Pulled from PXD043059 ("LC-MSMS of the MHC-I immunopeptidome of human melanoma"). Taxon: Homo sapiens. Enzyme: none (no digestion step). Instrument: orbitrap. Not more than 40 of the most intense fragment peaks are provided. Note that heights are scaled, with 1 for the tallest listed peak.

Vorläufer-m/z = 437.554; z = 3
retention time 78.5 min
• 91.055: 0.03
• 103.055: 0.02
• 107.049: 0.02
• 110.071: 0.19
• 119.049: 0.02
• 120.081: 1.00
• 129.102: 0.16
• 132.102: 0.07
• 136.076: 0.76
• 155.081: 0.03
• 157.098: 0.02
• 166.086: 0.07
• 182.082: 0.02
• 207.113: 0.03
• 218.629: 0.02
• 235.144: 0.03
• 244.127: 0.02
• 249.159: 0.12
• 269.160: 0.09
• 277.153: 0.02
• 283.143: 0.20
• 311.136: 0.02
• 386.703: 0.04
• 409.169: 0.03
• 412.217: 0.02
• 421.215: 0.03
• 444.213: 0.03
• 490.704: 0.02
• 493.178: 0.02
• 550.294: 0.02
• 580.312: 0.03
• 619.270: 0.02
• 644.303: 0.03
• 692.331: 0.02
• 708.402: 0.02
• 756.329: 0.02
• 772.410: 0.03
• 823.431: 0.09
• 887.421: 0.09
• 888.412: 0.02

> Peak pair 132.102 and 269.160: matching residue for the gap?
Gap 137.058: histidine (H), residue mass 137.059.

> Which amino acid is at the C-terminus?
That is leucine or isoleucine (L/I).

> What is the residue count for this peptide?
Peptide length = 10 residues.

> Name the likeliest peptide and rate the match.
FYIDKDM(ox)IHI - 99%

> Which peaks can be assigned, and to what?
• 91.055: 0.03 [?]
• 103.055: 0.02 [?]
• 107.049: 0.02 [?]
• 110.071: 0.19 [imm(H)]
• 119.049: 0.02 [?]
• 120.081: 1.00 [imm(F)]
• 129.102: 0.16 [?]
• 132.102: 0.07 [y1+]
• 136.076: 0.76 [imm(Y)]
• 155.081: 0.03 [?]
• 157.098: 0.02 [?]
• 166.086: 0.07 [?]
• 182.082: 0.02 [?]
• 207.113: 0.03 [?]
• 218.629: 0.02 [?]
• 235.144: 0.03 [?]
• 244.127: 0.02 [int DK]
• 249.159: 0.12 [int YI-CO]
• 269.160: 0.09 [y2+]
• 277.153: 0.02 [int YI]
• 283.143: 0.20 [a2+]
• 311.136: 0.02 [b2+]
• 386.703: 0.04 [y6++]
• 409.169: 0.03 [?]
• 412.217: 0.02 [y7-CH4SO++]
• 421.215: 0.03 [?]
• 444.213: 0.03 [y7++]
• 490.704: 0.02 [?]
• 493.178: 0.02 [?]
• 550.294: 0.02 [?]
• 580.312: 0.03 [?]
• 619.270: 0.02 [?]
• 644.303: 0.03 [y5+]
• 692.331: 0.02 [?]
• 708.402: 0.02 [y6-CH4SO+]
• 756.329: 0.02 [?]
• 772.410: 0.03 [y6+]
• 823.431: 0.09 [y7-CH4SO+]
• 887.421: 0.09 [y7+]
• 888.412: 0.02 [?]

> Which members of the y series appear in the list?
y1, y2, y5, y6 and y7.

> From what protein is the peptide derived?
Eukaryotic translation initiation factor 3 subunit L (EIF3L, Q9Y262), residues 521 to 530.